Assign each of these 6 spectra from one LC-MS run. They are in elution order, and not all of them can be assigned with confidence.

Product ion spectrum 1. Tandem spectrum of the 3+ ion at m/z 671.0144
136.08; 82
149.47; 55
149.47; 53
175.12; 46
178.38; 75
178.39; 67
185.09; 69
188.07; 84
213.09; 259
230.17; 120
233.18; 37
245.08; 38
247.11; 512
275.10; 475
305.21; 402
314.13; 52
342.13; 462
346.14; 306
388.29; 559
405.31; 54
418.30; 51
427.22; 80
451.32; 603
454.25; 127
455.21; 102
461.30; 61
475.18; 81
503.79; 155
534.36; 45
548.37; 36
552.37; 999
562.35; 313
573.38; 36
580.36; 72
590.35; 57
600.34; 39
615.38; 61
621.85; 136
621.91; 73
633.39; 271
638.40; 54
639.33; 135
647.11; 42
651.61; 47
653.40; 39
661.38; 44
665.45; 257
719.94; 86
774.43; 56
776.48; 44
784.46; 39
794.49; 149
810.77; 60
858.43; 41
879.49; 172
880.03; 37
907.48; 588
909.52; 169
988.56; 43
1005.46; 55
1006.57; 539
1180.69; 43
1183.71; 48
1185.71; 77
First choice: [Acetyl]-S[Phospho]YAEK[TMTpro]PDEITK[TMTpro] (confident)
Backbone bonds with an ion: 8 of 10
Species: Mus musculus
Assigned peaks: {"136.08": "imm. Y", "185.09": "internal-PD-CO", "213.09": "internal-PD", "245.08": "internal-DE", "275.10": "b2-H3PO4", "305.21": "whole tag", "342.13": "internal-PDE", "346.14": "b3-H3PO4", "451.32": "y1", "454.25": "b5-H3PO4²⁺", "455.21": "internal-PDEI", "475.18": "b4-H3PO4", "503.79": "y6²⁺", "534.36": "y2-H2O", "552.37": "y2", "562.35": "internal-EK[TMTpro]", "615.38": "internal-AEK[TMTpro]-H2O", "633.39": "internal-AEK[TMTpro]", "665.45": "y3", "719.94": "y7²⁺", "774.43": "internal-EK[TMTpro]PD", "776.48": "y4-H2O", "784.46": "y8²⁺", "794.49": "y4", "907.48": "b5-H3PO4", "909.52": "y5", "988.56": "y6-H2O", "1005.46": "b5", "1006.57": "y6"}

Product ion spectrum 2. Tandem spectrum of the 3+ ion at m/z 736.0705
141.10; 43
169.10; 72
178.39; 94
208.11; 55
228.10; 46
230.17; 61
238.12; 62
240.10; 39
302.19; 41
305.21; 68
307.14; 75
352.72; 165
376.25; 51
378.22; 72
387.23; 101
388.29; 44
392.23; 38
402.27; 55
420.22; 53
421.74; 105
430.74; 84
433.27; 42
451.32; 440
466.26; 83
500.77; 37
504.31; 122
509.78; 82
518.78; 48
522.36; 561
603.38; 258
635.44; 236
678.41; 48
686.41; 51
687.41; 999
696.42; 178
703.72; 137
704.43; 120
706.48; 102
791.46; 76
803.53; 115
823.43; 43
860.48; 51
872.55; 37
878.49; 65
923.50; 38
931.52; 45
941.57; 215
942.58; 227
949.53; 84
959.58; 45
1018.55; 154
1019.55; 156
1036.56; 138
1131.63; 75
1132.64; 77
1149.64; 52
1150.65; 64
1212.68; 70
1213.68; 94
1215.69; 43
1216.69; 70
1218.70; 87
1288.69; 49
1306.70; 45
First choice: [TMTpro]-AGAVTSSASLSS[Phospho]PALAK[TMTpro] (likely); or [TMTpro]-AGAVTSSASLS[Phospho]SPALAK[TMTpro] (unlikely)
Same sequence; the site is what is uncertain.
Species: Mus musculus
Assigned peaks (best match): {"141.10": "internal-PA-CO", "169.10": "internal-PA", "305.21": "whole tag", "376.25": "b1", "402.27": "y5²⁺", "433.27": "b2", "451.32": "y1", "504.31": "b3", "522.36": "y2", "603.38": "b4", "635.44": "y3", "686.41": "b5-H2O", "704.43": "b5", "706.48": "y4", "791.46": "b6", "803.53": "y5", "860.48": "b7-H2O", "872.55": "y6-H3PO4", "878.49": "b7", "931.52": "b8-H2O", "949.53": "b8", "959.58": "y7-H3PO4", "1018.55": "b9-H2O", "1019.55": "b9-H2O 13C", "1036.56": "b9", "1131.63": "b10-H2O", "1132.64": "b10-H2O 13C", "1149.64": "b10", "1150.65": "b10 13C"}

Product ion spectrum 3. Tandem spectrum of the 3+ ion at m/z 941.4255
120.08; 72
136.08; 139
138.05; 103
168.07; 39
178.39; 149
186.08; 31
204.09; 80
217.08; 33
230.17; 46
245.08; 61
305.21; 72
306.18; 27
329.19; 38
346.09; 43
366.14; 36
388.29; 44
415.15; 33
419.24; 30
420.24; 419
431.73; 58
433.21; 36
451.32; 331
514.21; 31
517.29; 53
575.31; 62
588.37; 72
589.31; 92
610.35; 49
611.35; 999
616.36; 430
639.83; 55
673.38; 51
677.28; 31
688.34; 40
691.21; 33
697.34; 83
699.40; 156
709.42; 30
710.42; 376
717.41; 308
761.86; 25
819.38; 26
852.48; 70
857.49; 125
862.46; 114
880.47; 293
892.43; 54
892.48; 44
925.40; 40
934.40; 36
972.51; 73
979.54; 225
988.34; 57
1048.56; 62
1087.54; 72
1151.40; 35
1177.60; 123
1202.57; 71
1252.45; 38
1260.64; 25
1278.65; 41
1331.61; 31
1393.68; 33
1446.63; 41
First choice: [TMTpro]-DPVTYVS[Phospho]ETDEDDDFVC[Carbamidomethyl]K[TMTpro] (confident)
Backbone bonds with an ion: 15 of 17
Species: Mus musculus
Assigned peaks: {"120.08": "imm. F", "136.08": "imm. Y", "217.08": "internal-TD", "245.08": "internal-DE", "305.21": "whole tag", "306.18": "y2²⁺", "346.09": "internal-DDD", "420.24": "b1", "451.32": "y1", "517.29": "b2", "588.37": "a3", "611.35": "y2", "616.36": "b3", "699.40": "b4-H2O", "710.42": "y3", "717.41": "b4", "852.48": "a5", "857.49": "y4", "862.46": "b5-H2O", "880.47": "b5", "972.51": "y5", "979.54": "b6", "1048.56": "b7-H3PO4", "1087.54": "y6", "1177.60": "b8-H3PO4", "1202.57": "y7", "1278.65": "b9-H3PO4", "1331.61": "y8", "1393.68": "b10-H3PO4", "1446.63": "y9"}

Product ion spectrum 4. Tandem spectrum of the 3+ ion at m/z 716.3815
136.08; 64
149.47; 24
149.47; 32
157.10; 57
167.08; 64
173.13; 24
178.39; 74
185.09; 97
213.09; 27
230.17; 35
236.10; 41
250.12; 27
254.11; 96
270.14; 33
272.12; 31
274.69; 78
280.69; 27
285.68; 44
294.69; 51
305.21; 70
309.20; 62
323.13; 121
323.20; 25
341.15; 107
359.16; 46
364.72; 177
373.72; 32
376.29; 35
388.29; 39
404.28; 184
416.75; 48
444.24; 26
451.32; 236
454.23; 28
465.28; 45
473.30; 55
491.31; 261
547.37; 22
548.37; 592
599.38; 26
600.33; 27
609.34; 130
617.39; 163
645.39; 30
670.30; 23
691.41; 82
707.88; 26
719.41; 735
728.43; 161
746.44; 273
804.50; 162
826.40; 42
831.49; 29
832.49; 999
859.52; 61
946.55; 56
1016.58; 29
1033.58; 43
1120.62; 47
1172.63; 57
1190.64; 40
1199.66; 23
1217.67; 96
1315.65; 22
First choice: [TMTpro]-VSPMLPSSSLES[Phospho]PK[TMTpro] (confident)
Backbone bonds with an ion: 8 of 13
Species: Mus musculus
Assigned peaks: {"157.10": "internal-SP-CO", "167.08": "internal-SP-H2O", "185.09": "internal-SP", "254.11": "internal-PSS-H2O", "272.12": "internal-PSS", "274.69": "y2²⁺", "305.21": "whole tag", "309.20": "y3-H3PO4²⁺", "359.16": "internal-PSSS", "373.72": "y4-H3PO4²⁺", "376.29": "a1", "404.28": "b1", "451.32": "y1", "473.30": "b2-H2O", "491.31": "b2", "548.37": "y2", "609.34": "y9-H3PO4²⁺", "617.39": "y3-H3PO4", "691.41": "a4", "719.41": "b4", "746.44": "y4-H3PO4", "804.50": "a5", "826.40": "y4-H2O", "832.49": "b5", "859.52": "y5-H3PO4", "946.55": "y6-H3PO4", "1016.58": "b7", "1033.58": "y7-H3PO4", "1120.62": "y8-H3PO4", "1172.63": "b9-H2O", "1190.64": "b9", "1217.67": "y9-H3PO4", "1315.65": "y9"}

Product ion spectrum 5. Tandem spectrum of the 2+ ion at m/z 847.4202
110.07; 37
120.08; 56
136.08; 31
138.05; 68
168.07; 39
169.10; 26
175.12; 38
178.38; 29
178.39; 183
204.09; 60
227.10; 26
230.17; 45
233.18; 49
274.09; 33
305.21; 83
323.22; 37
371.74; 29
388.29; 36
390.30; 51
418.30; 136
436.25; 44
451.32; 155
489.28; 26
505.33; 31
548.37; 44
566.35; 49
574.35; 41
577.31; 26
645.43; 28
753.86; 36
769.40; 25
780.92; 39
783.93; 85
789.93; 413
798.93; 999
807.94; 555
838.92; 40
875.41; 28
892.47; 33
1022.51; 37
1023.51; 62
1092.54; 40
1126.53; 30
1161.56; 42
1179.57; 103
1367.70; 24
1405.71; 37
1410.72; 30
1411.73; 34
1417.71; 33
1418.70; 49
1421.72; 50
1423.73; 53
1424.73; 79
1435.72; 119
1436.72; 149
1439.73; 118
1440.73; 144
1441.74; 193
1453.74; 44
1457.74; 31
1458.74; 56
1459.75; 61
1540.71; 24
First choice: [TMTpro]-LSS[Phospho]MAMISGLSGR (probable)
Backbone bonds with an ion: 5 of 12
Species: Mus musculus
Assigned peaks: {"175.12": "y1", "305.21": "whole tag", "390.30": "a1", "418.30": "b1", "489.28": "y5", "505.33": "b2", "574.35": "b3-H3PO4", "1022.51": "y10"}

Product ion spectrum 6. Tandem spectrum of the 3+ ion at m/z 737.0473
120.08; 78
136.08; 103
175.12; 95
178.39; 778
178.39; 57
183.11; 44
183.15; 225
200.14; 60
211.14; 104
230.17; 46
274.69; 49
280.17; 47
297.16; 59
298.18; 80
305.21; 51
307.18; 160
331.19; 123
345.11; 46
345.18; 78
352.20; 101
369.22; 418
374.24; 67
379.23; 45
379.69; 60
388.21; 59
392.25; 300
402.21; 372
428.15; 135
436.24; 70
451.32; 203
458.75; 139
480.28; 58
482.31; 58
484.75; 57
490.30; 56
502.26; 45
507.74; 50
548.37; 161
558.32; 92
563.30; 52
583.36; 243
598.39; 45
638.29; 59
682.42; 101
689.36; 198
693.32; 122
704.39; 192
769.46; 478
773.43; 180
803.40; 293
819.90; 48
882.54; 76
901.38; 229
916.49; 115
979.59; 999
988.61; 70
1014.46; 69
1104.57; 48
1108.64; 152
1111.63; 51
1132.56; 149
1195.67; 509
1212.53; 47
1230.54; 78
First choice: [TMTpro]-SPS[Phospho]MNISEPISVTLPPR (possible); or [TMTpro]-S[Phospho]PSMNISEPISVTLPPR (possible)
Same sequence; the site is what is uncertain.
Species: Mus musculus
Assigned peaks (best match): {"175.12": "y1", "183.15": "internal-PI-CO", "211.14": "internal-PI", "280.17": "internal-PIS-H2O", "298.18": "internal-PIS", "305.21": "whole tag", "352.20": "y3-NH3", "369.22": "y3", "392.25": "b1", "482.31": "y4", "490.30": "y9²⁺", "558.32": "b3-H3PO4", "583.36": "y5", "638.29": "b3-H2O", "682.42": "y6", "689.36": "b4-H3PO4", "704.39": "precursor-H3PO4³⁺", "769.46": "y7", "803.40": "b5-H3PO4", "882.54": "y8", "901.38": "b5", "916.49": "b6-H3PO4", "979.59": "y9", "1014.46": "b6", "1108.64": "y10", "1132.56": "b8-H3PO4", "1195.67": "y11", "1212.53": "b8-H2O", "1230.54": "b8"}

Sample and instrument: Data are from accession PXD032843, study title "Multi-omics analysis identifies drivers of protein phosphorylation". The sample material stems from Mus musculus. The study asks which genetic factors drive protein phosphorylation across genetically diverse mice. Heart, kidney and liver from one male and one female mouse of each of 58 Collaborative Cross strains were profiled for proteins, phosphopeptides and transcripts. Phosphorylation QTL were mapped and mediation analysis identified kinases and other regulators. Each run is a TMT multiplex of many mice. Digestion was done with trypsin. Ion dissociation was performed by HCD.